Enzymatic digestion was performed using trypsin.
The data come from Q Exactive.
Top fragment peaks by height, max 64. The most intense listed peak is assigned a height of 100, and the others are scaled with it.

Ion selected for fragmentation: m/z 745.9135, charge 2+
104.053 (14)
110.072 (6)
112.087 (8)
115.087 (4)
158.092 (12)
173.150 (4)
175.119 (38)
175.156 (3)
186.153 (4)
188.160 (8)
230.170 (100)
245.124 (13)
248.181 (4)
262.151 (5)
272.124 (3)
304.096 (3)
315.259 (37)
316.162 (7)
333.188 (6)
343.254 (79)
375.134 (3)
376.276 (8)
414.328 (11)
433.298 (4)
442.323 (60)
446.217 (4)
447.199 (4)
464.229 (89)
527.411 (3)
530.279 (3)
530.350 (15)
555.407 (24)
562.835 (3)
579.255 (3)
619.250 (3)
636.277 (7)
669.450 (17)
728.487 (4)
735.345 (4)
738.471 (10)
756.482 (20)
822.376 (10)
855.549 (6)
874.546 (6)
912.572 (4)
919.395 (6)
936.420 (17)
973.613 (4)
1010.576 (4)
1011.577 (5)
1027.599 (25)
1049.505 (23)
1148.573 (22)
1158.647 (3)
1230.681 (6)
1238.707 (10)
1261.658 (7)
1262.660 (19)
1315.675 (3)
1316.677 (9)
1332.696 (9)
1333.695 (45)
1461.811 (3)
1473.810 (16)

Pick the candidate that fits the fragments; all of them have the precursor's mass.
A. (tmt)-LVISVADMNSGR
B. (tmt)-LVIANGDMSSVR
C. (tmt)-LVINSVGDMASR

C fits best. Matching b and y ions: 7 for A, 7 for B and 20 for C.

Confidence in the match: near certain
Marked peaks: 230.170 is intact tag; 464.229 is y4; 343.254 is b1; 442.323 is b2; 175.119 is y1; 315.259 is a1; 1027.599 is b8; 555.407 is b3; 1049.505 is y10; 1148.573 is y11; 756.482 is b5; 936.420 is y9; 669.450 is b4; 104.053 is imm M; 245.124 is y2-17; 158.092 is y1-17; 414.328 is a2; 738.471 is b5-18; 822.376 is y8; 112.087 is imm R-17; 636.277 is y6; 316.162 is y3-17; 919.395 is y9-17; 333.188 is y3; 855.549 is b6; 262.151 is y2; 1011.577 is b8-17 M+1; 735.345 is y7; 728.487 is a5; 1010.576 is b8-17; 912.572 is b7; 446.217 is y4-18; 447.199 is y4-17; 304.096 is int(GDM); 527.411 is a3; 375.134 is int(GDMA); 1158.647 is b9; 272.124 is int(VGD); 579.255 is y5; 619.250 is y6-17